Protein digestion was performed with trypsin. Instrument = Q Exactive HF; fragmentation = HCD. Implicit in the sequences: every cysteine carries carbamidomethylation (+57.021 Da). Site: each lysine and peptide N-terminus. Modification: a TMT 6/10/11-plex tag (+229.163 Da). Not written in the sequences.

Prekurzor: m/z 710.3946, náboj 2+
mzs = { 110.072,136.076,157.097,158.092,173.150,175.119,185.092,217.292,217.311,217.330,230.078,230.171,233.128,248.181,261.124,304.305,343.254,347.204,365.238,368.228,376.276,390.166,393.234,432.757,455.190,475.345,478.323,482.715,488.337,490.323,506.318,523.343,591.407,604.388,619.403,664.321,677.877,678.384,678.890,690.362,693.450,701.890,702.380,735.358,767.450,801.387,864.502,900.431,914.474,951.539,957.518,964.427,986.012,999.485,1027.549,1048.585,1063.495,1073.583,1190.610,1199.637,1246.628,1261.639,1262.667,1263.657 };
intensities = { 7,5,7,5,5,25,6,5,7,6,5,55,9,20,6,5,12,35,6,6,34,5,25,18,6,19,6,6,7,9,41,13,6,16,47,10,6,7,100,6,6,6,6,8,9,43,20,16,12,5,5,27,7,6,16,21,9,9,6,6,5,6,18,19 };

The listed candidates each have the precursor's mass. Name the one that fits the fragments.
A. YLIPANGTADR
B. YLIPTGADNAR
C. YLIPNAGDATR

The answer is YLIPNAGDATR, option C. Per candidate, the matched b and y ions number 7 for A, 7 for B and 9 for C.

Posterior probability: 98%
Ion assignments: immonium Y = 136.076 | y1-NH3+ = 158.092 | y1+ = 175.119 | whole tag = 230.171 | y3+ = 347.204 | a1+ = 365.238 | b1+ = 393.234 | internal PNAGD = 455.190 | a2+ = 478.323 | b2+ = 506.318 | a3+ = 591.407 | b3+ = 619.403 | y8+ = 801.387 | y9+ = 914.474 | y10+ = 1027.549 | b8+ = 1073.583